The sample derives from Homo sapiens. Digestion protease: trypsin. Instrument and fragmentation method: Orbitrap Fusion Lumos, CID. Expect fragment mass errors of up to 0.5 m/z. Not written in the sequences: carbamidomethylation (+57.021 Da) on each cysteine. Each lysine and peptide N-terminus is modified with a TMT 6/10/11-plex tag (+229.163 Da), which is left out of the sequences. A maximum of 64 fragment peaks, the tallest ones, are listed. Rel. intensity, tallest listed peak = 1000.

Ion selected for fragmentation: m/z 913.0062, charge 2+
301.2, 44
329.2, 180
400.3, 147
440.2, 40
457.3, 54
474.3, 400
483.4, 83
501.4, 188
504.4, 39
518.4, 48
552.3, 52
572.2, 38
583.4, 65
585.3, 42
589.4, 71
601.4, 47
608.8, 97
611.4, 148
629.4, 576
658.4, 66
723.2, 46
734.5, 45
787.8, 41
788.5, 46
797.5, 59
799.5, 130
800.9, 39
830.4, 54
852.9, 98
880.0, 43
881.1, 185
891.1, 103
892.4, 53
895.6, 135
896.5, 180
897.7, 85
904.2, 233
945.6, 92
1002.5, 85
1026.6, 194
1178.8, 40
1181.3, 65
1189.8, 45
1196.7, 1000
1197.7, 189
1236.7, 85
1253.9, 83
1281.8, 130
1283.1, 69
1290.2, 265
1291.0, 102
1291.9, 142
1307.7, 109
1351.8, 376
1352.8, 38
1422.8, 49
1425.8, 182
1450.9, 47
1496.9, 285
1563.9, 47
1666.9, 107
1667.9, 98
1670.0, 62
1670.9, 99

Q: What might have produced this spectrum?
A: VATQPADNPLDVLSR, probability 0.99

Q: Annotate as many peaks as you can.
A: 474.3: y4 | 589.4: y5 | 799.5: y7 | 1196.7: y11 | 1425.8: y13 | 1496.9: y14 | 329.2: b1 | 400.3: b2 | 501.4: b3 | 629.4: b4 | 797.5: b6 | 1026.6: b8 | 1236.7: b10 | 1351.8: b11 | 1450.9: b12 | 1563.9: b13 | 896.5: y8-NH3 | 1178.8: y11-H2O | 1307.7: y12-NH3 | 483.4: b3-H2O | 611.4: b4-H2O | 301.2: a1 | 601.4: a4 | 1422.8: a12 | 895.6: y8-H2O or b7-NH3 | 904.2: precursor-H2O++ | 1197.7: y11 13C | 1352.8: b11 13C

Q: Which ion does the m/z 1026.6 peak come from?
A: m/z 1026.6 corresponds to b8, i.e. the first 8 residues (VATQPADN), charge 1+.

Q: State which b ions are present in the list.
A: b1, b2, b3, b4, b6, b8, b10, b11, b12 and b13.

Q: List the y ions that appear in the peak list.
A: y4, y5, y7, y11, y13 and y14.